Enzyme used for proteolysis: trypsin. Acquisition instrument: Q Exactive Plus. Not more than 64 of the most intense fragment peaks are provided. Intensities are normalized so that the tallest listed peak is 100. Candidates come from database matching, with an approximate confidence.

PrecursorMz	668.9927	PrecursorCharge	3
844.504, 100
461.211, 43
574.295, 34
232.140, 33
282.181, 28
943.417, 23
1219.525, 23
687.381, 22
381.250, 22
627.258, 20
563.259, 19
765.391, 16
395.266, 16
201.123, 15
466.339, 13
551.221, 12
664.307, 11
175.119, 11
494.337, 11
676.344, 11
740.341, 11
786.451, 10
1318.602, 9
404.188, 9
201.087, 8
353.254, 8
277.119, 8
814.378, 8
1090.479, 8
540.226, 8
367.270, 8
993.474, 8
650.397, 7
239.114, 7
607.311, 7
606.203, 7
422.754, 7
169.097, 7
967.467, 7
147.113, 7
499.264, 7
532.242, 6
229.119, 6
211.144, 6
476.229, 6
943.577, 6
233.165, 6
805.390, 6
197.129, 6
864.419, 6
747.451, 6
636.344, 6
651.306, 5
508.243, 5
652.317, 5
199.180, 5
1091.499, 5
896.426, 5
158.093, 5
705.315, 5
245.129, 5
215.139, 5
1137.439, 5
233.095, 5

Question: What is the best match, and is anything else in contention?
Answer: THPVSEYEFEVIIGGDGR
How sure: 0.99
Runners-up: none found

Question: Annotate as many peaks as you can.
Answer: 175.12 is y1, 232.14 is y2, 404.19 is y4, 461.21 is y5, 574.30 is y6, 687.38 is y7, 786.45 is y8, 239.11 is b2, 651.31 is b6, 814.38 is b7, 943.42 is b8, 1090.48 is b9, 1219.53 is b10, 1318.60 is b11, 158.09 is y1-NH3

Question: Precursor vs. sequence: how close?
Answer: Error -1.3 ppm vs. calculated m/z 668.9936.